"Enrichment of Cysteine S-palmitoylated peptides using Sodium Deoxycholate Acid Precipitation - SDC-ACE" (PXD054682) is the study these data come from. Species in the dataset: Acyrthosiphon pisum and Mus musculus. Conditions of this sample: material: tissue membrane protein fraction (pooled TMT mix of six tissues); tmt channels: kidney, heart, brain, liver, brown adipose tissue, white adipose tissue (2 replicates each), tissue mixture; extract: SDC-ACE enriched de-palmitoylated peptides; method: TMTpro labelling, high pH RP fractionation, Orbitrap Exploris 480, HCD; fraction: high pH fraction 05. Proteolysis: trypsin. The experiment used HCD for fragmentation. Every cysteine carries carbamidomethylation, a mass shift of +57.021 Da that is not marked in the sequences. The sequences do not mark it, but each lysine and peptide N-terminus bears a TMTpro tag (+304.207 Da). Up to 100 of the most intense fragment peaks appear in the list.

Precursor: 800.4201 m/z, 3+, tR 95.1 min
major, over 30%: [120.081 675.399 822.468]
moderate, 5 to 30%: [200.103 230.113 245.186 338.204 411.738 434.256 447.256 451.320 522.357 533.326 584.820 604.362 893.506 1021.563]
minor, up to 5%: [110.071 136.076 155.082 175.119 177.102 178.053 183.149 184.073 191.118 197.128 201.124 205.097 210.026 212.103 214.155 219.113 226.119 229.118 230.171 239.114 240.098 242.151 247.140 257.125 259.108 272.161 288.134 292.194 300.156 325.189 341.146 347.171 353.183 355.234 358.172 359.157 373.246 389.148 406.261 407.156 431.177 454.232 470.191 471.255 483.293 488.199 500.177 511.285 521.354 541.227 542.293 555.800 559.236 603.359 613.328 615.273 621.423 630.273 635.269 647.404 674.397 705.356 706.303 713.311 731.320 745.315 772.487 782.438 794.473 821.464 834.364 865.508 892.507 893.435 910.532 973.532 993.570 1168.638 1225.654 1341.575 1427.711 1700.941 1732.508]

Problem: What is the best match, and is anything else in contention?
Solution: EVAAFAQFGSDLDAATQQLL
Chance of being right: 0.99

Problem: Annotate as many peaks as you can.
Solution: 120.081 (imm(F)), 177.102 (internal FG-CO), 191.118 (internal AF-CO), 200.103 (internal AQ), 201.124 (internal DL-CO), 205.097 (internal FG), 212.103 (internal TQ-H2O), 214.155 (internal QL-CO), 219.113 (internal AF), 229.118 (internal DL), 230.113 (internal TQ), 242.151 (internal QL), 245.186 (y2), 257.125 (internal QQ), 300.156 (internal LDA), 347.171 (internal FAQ), 355.234 (y3-H2O), 358.172 (internal TQQ), 359.157 (internal DAAT), 373.246 (y3), 406.261 (a1), 407.156 (internal FGSD), 431.177 (internal SDLD), 434.256 (b1), 471.255 (internal TQQL), 483.293 (y4-H2O), 533.326 (b2), 604.362 (b3), 647.404 (a4), 675.399 (b4), 794.473 (a5), 822.468 (b5), 865.508 (a6), 893.506 (b6), 993.570 (a7), 1021.563 (b7), 1168.638 (b8), 1225.654 (b9), 1427.711 (b11)